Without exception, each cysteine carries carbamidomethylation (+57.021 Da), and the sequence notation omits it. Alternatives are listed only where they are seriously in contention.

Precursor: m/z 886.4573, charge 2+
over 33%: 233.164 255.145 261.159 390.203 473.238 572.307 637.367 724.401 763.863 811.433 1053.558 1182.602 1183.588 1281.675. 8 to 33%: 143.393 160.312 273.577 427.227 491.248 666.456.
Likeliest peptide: LFETVEELSSPLTAHV
Probability: 99%
Elemental formula: C80H126N18O27
Calculated mass: 1770.9040 Da
Precursor mass error: -2.2 ppm
From protein: Retinoid isomerohydrolase (RPE65, Q16518)
Position in protein: 15-30
Species: Homo sapiens
Neutral mass: 1770.900 Da
Termini: one end was not made by the enzyme
Residues whose order the peaks leave open: L1-F2, E7-L8, P11-L12, T13-A14, H15-V16
Matched peaks:
1182.602  y11
233.164  a2
637.367  y6
1053.558  y10
261.159  b2
811.433  y8
255.145  y2
473.238  b4-H2O
724.401  y7
390.203  b3
1281.675  y12
572.307  b5-H2O
491.248  b4
427.227  y4

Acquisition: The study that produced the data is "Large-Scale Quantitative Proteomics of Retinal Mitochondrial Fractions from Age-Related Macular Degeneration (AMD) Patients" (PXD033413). Source organism: Homo sapiens. The sample: material: retinal pigment epithelium, organelle-enriched fraction; clinical group: no AMD (Minnesota Grading System stage 1). Protein cleavage by trypsin. Instrument = Orbitrap Fusion Lumos.